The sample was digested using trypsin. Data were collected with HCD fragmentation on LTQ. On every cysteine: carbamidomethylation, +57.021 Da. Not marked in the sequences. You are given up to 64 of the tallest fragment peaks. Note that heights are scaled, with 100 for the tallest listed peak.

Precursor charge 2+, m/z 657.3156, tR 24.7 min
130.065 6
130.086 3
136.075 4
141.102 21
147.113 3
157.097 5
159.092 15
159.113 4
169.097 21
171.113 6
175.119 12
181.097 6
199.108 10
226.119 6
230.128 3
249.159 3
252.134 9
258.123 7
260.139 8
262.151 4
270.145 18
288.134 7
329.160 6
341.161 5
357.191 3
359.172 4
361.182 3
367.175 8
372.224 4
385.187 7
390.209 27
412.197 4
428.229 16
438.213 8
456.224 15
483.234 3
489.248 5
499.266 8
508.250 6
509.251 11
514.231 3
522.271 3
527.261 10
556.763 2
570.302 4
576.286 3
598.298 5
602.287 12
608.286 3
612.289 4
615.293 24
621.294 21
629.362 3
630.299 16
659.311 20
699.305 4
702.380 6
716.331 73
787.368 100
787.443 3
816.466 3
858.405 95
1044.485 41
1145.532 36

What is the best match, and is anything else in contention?
APTWAAGGPDQSR
Probability correct: 0.99

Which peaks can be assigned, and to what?
141.102 (a2), 159.092 (immonium W), 169.097 (b2), 171.113 (internal PT-CO), 175.119 (y1), 181.097 (internal PT-H2O), 199.108 (internal PT), 230.128 (internal WA-CO), 252.134 (b3-H2O), 258.123 (internal WA), 260.139 (internal TW-CO), 262.151 (y2), 270.145 (b3), 288.134 (internal TW), 329.160 (internal WAA), 341.161 (internal TWA-H2O), 359.172 (internal TWA), 385.187 (y8-H2O^2), 390.209 (y3), 428.229 (a4), 438.213 (b4-H2O), 456.224 (b4), 499.266 (a5), 509.251 (b5-H2O), 514.231 (y10-NH3^2), 527.261 (b5), 570.302 (a6), 598.298 (b6), 602.287 (y5), 659.311 (y6), 699.305 (y7-NH3), 716.331 (y7), 787.368 (y8), 858.405 (y9), 1044.485 (y10), 1145.532 (y11)